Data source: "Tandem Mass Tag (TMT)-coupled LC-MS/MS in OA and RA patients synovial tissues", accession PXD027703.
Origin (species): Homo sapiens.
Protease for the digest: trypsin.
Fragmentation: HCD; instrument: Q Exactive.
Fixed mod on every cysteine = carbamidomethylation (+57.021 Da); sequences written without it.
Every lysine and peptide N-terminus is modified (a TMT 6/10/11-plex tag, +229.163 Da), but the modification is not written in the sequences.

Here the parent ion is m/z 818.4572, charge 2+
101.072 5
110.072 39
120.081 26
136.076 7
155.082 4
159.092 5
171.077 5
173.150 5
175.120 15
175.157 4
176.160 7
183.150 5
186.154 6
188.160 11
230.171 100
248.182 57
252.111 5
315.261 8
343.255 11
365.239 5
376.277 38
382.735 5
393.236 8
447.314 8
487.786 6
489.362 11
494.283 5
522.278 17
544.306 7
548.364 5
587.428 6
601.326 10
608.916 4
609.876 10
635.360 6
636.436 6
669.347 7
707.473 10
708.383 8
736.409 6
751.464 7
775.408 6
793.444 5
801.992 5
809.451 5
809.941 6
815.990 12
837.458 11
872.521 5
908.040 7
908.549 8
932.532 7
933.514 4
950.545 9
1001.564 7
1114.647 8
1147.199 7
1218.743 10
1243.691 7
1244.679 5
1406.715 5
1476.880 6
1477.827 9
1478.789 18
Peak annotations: 230.17 (whole tag); 110.07 (H immonium); 120.08 (F immonium); 522.28 (b2); 175.12 (y1); 837.46 (b5); 601.33 (b8^2); 950.55 (b6); 393.24 (b1); 1114.65 (y9); 544.31 (b7^2); 669.35 (y5-NH3); 1243.69 (y10); 932.53 (b6-H2O); 136.08 (Y immonium); 1001.56 (y8); 635.36 (b3); 809.94 (precursor-NH3^2); 736.41 (b4); 365.24 (a1); 494.28 (a2); 809.45 (precursor-H2O^2)
ID: YEITTIHNLFR
Match probability: 99%
Modified residues: only the fixed ones; Molecular formula: C73[13C]4H119N18[15N]O20; Theoretical neutral mass: 1634.8983 Da; Error: +0.9 ppm; Matched intensity: 46%; Bond coverage: 9 of 10; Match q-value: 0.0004; From protein: Heparin cofactor 2 (SERPIND1, P05546); Organism: Homo sapiens; Observed mass: 1634.900 Da; Residues whose order the peaks leave open: L9-F10